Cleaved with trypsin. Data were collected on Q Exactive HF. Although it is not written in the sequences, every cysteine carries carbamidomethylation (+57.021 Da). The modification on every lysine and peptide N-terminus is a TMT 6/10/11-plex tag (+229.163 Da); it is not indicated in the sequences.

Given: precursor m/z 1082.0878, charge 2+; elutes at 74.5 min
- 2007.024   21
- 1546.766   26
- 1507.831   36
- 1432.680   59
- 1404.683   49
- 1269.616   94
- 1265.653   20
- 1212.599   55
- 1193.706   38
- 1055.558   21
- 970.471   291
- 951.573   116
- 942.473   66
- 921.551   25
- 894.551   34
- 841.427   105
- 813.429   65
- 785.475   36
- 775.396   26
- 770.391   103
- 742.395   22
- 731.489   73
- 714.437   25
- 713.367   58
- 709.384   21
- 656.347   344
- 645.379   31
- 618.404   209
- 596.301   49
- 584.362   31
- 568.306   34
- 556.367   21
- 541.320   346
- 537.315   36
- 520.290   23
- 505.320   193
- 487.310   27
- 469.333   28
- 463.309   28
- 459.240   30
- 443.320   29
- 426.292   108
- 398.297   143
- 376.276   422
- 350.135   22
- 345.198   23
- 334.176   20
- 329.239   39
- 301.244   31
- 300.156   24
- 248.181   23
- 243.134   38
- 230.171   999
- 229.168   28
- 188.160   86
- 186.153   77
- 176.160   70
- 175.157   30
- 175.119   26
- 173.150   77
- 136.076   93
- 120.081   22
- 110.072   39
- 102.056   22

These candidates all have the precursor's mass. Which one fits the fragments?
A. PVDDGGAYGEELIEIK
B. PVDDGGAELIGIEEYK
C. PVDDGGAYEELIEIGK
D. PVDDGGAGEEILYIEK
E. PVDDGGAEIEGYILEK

Pick E, PVDDGGAEIEGYILEK.

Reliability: 0.99
Ion assignments: [(102.056, "imm(E)"), (136.076, "imm(Y)"), (230.171, "cleaved tag"), (243.134, "int. EI"), (300.156, "int. IEG"), (334.176, "int. GYI"), (350.135, "int. EGY"), (376.276, "y1"), (398.297, "a2"), (426.292, "b2"), (487.310, "y2-H2O"), (505.320, "y2"), (541.320, "b3"), (618.404, "y3"), (656.347, "b4"), (713.367, "b5"), (731.489, "y4"), (742.395, "a6"), (770.391, "b6"), (813.429, "a7"), (841.427, "b7"), (894.551, "y5"), (942.473, "a8"), (951.573, "y6"), (970.471, "b8"), (1193.706, "y8"), (1212.599, "b10"), (1269.616, "b11"), (1404.683, "a12"), (1432.680, "b12"), (1507.831, "y12")]